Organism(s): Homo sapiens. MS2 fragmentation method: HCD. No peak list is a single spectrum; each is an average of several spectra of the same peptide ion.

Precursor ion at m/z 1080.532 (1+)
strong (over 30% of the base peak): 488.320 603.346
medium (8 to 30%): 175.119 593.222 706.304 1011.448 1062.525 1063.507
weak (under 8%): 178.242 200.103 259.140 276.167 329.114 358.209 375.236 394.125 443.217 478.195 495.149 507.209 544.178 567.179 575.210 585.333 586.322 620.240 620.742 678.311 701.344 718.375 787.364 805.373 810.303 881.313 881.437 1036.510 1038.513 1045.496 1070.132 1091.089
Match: AQYDDIVTR - confident, 99%
Modified residues: none; Chemical formula: C46H73N13O17; Cleavages seen: 7 of 8; Order taken from the database: A1-Q2
Assigned peaks:
m/z 488.320: y4
m/z 603.346: y5
m/z 175.119: y1
m/z 706.304: b6
m/z 1063.507: precursor-NH3
m/z 1062.525: precursor-H2O
m/z 593.222: b5
m/z 375.236: y3
m/z 678.311: a6
m/z 805.373: b7
m/z 881.437: y7
m/z 200.103: b2
m/z 394.125: int(YDD)
m/z 718.375: y6
m/z 276.167: y2
m/z 575.210: b5-H2O
m/z 586.322: y5-NH3
m/z 787.364: b7-H2O
m/z 478.195: b4
m/z 507.209: int(YDDI)
m/z 701.344: y6-NH3
m/z 443.217: int(DDIV)
m/z 585.333: y5-H2O